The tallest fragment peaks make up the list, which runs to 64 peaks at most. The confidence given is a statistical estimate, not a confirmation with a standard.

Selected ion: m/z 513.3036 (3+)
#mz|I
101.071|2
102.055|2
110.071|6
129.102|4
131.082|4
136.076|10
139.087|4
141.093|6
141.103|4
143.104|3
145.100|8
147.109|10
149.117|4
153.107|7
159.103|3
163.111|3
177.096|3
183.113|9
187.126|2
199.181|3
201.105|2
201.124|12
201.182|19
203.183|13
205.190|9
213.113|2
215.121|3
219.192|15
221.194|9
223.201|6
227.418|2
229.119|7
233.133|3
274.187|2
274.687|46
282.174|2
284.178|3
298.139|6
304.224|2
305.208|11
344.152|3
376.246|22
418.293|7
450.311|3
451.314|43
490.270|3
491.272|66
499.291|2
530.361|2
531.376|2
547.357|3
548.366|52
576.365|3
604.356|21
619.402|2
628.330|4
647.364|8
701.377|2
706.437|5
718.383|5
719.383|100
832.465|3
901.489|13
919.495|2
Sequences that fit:
1) (+304.21)-ADLDISAPK(+304.21) [high]
Mods: an iTRAQ 8-plex tag on the N-terminus and an iTRAQ 8-plex tag on K9
Monoisotopic mass: 1536.8973 Da
Error: -5.4 ppm
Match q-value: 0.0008
Precursor neutral mass: 1536.889 Da
Identified fragments:
ion	m/z
y1	451.314
y2	548.366
y2++	274.687
y3	619.402
y4	706.437
b1	376.246
b2	491.272
b3	604.356
b4	719.383
b5	832.465
b6	919.495
b4-H2O	701.377
b6-H2O	901.489
a3	576.365
int DL	229.119
tag ion	305.208

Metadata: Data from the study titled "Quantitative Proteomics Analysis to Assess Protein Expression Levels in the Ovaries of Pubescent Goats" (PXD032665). In terms of species, the sample is from Capra hircus. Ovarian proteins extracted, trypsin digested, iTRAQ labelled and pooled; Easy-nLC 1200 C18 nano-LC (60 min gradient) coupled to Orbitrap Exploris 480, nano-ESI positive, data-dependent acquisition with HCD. Sample conditions: strain: Anhui white goat; material: ovary; itraq mix: prepubertal and pubertal ovaries. Protease for the digest: trypsin.